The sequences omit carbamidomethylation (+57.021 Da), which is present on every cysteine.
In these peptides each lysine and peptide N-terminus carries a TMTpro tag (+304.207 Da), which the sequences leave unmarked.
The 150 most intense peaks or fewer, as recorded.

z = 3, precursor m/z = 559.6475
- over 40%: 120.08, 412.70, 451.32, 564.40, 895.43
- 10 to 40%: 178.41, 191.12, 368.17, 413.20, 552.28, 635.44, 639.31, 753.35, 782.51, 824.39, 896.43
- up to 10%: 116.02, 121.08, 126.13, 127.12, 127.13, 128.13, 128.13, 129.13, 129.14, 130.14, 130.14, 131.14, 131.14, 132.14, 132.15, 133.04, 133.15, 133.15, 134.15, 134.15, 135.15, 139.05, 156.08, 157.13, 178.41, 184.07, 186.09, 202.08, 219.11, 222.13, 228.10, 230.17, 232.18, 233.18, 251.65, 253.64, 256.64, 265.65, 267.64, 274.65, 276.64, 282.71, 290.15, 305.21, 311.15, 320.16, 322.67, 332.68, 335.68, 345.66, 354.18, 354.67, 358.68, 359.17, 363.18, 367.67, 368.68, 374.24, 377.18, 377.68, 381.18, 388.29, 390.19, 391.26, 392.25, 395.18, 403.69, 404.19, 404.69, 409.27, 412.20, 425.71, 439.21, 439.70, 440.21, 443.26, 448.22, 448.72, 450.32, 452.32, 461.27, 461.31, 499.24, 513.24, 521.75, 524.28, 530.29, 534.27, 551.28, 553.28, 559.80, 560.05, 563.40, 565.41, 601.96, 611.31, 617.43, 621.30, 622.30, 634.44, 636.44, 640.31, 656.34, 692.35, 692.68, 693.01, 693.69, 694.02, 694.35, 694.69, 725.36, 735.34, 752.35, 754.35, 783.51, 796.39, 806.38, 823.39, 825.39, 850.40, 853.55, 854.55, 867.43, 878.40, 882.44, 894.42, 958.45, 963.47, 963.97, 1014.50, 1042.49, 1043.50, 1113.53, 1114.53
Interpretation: SCSNAAFALK
ID confidence: 99%
Modified residues: only the fixed ones; Calculated monoisotopic mass: 1675.9213 Da; Precursor mass error: -0.4 ppm; Share of listed intensity explained: 68%; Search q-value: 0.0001; Protein: AT-rich interactive domain-containing protein 2 (ARID2, Q68CP9); Organism: Homo sapiens; Observed mass: 1675.921 Da
Marked peaks: {"451.32": "y1", "564.40": "y2", "120.08": "immonium F", "895.43": "b6", "635.44": "y3", "753.35": "b4", "824.39": "b5", "782.51": "y4", "552.28": "b2", "896.43": "b6 iso1", "191.12": "AF-CO internal", "639.31": "b3", "133.15": "reporter", "621.30": "b3-H2O", "130.14": "reporter", "133.15": "reporter", "132.15": "reporter", "135.15": "reporter", "392.25": "b1", "134.15": "reporter", "129.13": "reporter", "131.14": "reporter", "128.13": "reporter", "127.13": "reporter", "130.14": "reporter", "132.14": "reporter", "128.13": "reporter", "129.14": "reporter", "134.15": "reporter", "131.14": "reporter", "126.13": "reporter", "565.41": "y2 iso1", "452.32": "y1 iso1", "636.44": "y3 iso1", "127.12": "reporter", "825.39": "b5 iso1", "796.39": "a5", "305.21": "cleaved tag", "754.35": "b4 iso1", "184.07": "SN-H2O internal", "219.11": "AF internal", "867.43": "a6", "853.55": "y5", "878.40": "b6-NH3", "202.08": "SN internal", "783.51": "y4 iso1", "1042.49": "b7", "735.34": "b4-H2O", "121.08": "immonium F iso1", "725.36": "a4", "1113.53": "b8", "534.27": "b2-H2O", "553.28": "b2 iso1", "282.71": "y2++", "133.04": "immonium C(cam)", "290.15": "AAF internal", "854.55": "y5 iso1", "622.30": "b3-H2O iso1", "640.31": "b3 iso1", "611.31": "a3", "524.28": "a2", "806.38": "b5-H2O", "617.43": "y3-H2O", "1043.50": "b7 iso1", "1114.53": "b8 iso1", "1014.50": "a7", "186.09": "NA internal"}

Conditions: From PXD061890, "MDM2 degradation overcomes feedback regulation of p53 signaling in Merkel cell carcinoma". The analysed material came from Homo sapiens. The proteins had been digested by trypsin. For these measurements the instrument was Orbitrap Fusion Lumos and fragmentation was done by HCD.